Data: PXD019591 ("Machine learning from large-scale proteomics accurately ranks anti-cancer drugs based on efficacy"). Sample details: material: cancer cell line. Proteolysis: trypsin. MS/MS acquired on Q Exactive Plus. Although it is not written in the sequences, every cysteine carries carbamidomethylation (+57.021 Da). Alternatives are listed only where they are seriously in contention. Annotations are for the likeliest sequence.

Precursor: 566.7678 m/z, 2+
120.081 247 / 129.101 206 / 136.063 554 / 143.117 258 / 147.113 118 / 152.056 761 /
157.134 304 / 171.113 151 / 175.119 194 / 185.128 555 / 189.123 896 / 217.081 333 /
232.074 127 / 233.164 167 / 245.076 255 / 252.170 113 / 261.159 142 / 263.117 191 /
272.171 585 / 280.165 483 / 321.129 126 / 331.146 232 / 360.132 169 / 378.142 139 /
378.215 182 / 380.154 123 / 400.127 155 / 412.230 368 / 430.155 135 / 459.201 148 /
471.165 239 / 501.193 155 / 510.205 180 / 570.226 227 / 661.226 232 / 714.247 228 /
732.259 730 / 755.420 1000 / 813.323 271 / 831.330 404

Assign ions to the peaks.
| m/z | ion |
|---|---|
| 189.123 | y2 |
| 245.076 | b2 |
| 430.155 | b4 |
| 501.193 | b5 |
| 661.226 | b6 |
| 732.259 | b7 |
| 831.330 | b8 |
| 171.113 | y2-H2O |
| 714.247 | b7-H2O |
| 813.323 | b8-H2O |
| 217.081 | a2 |
| 360.132 | GACA internal |

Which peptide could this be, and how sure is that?
DEQGACAVLAV - 0.99

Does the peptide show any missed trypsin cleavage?
Zero.

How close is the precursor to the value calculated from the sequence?
Error -1.7 ppm vs. calculated m/z 566.7688.

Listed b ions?
b2, b4, b5, b6, b7 and b8.